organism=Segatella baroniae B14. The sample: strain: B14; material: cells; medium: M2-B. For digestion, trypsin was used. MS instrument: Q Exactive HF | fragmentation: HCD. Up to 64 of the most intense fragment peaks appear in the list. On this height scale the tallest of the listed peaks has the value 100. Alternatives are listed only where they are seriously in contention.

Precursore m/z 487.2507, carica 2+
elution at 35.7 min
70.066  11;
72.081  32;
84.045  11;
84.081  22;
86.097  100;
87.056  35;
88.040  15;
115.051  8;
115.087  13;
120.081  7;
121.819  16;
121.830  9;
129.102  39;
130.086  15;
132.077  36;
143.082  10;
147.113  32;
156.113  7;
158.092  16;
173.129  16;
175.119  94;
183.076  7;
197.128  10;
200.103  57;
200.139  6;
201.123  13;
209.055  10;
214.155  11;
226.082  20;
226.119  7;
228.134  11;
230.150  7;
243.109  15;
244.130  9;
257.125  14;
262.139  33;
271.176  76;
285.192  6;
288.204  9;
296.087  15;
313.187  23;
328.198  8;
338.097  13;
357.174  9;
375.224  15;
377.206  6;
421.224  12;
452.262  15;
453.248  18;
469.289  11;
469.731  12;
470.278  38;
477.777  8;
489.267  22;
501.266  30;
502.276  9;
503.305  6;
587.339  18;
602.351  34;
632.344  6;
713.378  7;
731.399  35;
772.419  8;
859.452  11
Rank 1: NQELNIDK
Reliability: 99%
Next best: none found
Monoisotopic mass: 972.4876 Da | Precursor mass error: -0.8 ppm | Matched intensity: 39% | Bonds covered: 7 of 7 | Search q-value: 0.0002
Explained peaks:
y1 +K 147.113
y2 +D 262.139
y3 +I 375.224
y4 +N 489.267
y5 +L 602.351
y6 +E 731.399
y7 +Q 859.452
b2 +NQ 243.109
y1-H2O 129.102
y1-NH3 130.086
y2-H2O 244.130
y6-H2O 713.378
y7-H2O(2+) 421.224
b2-NH3 226.082
a1 87.056
int ELN 357.174
immonium E-H2O 84.045
immonium K-NH3 84.081
immonium L/I 86.097
immonium D 88.040